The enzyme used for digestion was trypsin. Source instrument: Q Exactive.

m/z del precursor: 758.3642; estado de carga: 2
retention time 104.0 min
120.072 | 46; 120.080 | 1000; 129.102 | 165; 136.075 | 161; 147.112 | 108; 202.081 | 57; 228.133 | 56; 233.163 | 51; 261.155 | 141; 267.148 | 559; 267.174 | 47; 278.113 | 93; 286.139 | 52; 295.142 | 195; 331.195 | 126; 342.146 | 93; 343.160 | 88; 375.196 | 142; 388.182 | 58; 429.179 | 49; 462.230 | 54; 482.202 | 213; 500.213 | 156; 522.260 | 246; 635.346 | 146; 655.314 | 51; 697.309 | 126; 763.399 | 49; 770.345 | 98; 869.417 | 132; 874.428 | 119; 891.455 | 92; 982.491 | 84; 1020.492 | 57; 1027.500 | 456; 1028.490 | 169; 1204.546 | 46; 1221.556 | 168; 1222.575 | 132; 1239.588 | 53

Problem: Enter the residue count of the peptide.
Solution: Residue count: 12.

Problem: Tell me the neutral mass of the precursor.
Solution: Neutral mass: 1514.714 Da; formula: (m/z − 1.00728) × 2.

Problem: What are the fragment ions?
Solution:
m/z 120.080: F immonium
m/z 267.148: a2+
m/z 522.260: y4+
m/z 295.142: b2+
m/z 1221.556: y10+
m/z 129.102: y1-H2O+
m/z 635.346: y5+
m/z 375.196: y3+
m/z 261.155: y2+
m/z 874.428: y7-NH3+
m/z 147.112: y1+
m/z 891.455: y7+
m/z 1020.492: y8+
m/z 202.081: int(SN)
m/z 763.399: y6+
m/z 1204.546: y10-NH3+

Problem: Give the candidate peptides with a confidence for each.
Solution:
#1 FFSNEQQLFNNK (99%)

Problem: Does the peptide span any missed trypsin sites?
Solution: No missed cleavages.

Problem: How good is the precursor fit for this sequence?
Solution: The m/z calculates to 758.3650, so the error is -1.0 ppm.

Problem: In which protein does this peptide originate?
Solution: Uncharacterized transporter YNL095C (YNL095C, P53932), residues 204 to 215.

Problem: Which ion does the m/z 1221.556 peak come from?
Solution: The identity of the m/z 1221.556 peak is y10+: the last 10 residues (SNEQQLFNNK), charge 1+.